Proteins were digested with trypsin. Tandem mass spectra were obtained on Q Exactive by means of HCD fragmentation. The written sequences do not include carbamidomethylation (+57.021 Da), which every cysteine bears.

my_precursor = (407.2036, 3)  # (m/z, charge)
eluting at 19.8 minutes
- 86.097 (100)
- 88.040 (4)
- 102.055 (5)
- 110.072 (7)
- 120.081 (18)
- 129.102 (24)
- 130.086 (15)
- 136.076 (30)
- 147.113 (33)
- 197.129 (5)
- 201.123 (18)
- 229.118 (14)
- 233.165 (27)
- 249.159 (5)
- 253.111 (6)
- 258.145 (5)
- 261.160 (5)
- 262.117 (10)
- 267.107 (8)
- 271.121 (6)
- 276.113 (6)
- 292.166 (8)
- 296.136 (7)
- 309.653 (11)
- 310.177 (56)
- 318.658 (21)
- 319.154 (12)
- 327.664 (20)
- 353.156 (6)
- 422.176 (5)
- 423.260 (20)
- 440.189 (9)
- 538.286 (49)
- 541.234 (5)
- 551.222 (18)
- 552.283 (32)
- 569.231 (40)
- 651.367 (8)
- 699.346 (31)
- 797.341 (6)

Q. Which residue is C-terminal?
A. Lysine (K)

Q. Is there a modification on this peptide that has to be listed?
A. None.

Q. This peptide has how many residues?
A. Residue count: 11.

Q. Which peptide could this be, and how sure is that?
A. GTHGSELDIYK (99%)

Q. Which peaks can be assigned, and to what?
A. 86.097 = Imm-L/I | 310.177 = y2 | 538.286 = y4 | 569.231 = b6 | 147.113 = y1 | 136.076 = Imm-Y | 129.102 = y1-18 | 423.260 = y3 | 201.123 = internal LD-28 | 551.222 = b6-18 | 130.086 = y1-17 | 229.118 = internal LD | 440.189 = b5 | 651.367 = y5 | 292.166 = y2-18 | 296.136 = b3 | 110.072 = Imm-H | 797.341 = b8 | 353.156 = b4 | 276.113 = b6-18^2+ | 422.176 = b5-18 | 541.234 = a6 | 102.055 = Imm-E | 88.040 = Imm-D